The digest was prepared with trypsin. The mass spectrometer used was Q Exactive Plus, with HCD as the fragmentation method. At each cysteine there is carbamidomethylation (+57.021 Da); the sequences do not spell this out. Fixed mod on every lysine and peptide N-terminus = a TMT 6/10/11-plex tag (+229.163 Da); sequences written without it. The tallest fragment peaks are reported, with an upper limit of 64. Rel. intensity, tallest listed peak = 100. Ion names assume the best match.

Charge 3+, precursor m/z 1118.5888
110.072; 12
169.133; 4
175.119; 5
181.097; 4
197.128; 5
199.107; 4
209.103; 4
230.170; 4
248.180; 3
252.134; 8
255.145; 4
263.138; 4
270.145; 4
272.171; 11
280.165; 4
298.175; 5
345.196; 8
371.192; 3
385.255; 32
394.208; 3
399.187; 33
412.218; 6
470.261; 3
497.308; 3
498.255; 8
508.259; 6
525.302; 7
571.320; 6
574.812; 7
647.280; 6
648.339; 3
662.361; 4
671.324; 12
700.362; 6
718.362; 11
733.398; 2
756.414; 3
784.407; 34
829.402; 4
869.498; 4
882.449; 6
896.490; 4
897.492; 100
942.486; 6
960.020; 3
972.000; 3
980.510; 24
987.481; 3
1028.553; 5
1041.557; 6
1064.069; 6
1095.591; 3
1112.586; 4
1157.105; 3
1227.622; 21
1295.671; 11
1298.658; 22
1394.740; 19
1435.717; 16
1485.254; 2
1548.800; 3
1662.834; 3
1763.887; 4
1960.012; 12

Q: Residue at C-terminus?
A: R, arginine.

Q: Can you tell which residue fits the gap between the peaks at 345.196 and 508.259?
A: Gap of 163.063 observed, consistent with residue mass 163.063 for tyrosine (Y).

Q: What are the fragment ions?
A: y1 at 175.119 | y2 at 272.171 | y3 at 385.255 | y5 at 571.320 | y6 at 700.362 | y7 at 829.402 | y8 at 942.486 | y9 at 1041.557 | y11 at 1227.622 | y12 at 1298.658 | y13 at 1435.717 | y13 2+ at 718.362 | y14 at 1548.800 | y15 at 1662.834 | y16 at 1763.887 | y16 2+ at 882.449 | y18 at 1960.012 | y18 2+ at 980.510 | b1 at 345.196 | b2 at 508.259 | b3 at 671.324 | b4 at 784.407 | b5 at 897.492 | b7 at 1095.591 | b9 at 1295.671 | b10 at 1394.740 | b16 2+ at 1028.553 | b17 2+ at 1064.069 | b19 2+ at 1157.105 | b25 2+ at 1485.254 | y2-NH3 at 255.145 | y18-NH3 2+ at 972.000 | a4 at 756.414 | a5 at 869.498 | prec-H2O 3+ at 1112.586 | VP-CO internal at 169.133 | PT-H2O internal at 181.097 | VP internal at 197.128 | PT internal at 199.107 | HA internal at 209.103 | PTA-H2O internal at 252.134 | PTA internal at 270.145 | PVT-H2O internal at 280.165 | PVT internal at 298.175 | PTAE internal at 399.187 | PVTN internal at 412.218 | PTAEV internal at 498.255 | PVTNL internal at 525.302 | PVTNLH internal at 662.361 | imm H at 110.072 | cleaved tag at 230.170

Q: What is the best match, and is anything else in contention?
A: DYYLIPTAEVPVTNLHAGEVLEEADLPR
P(correct): 0.99

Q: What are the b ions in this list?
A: b1, b2, b3, b4, b5, b7, b9, b10, b16, b17, b19 and b25.

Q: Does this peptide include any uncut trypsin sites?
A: The peptide contains none.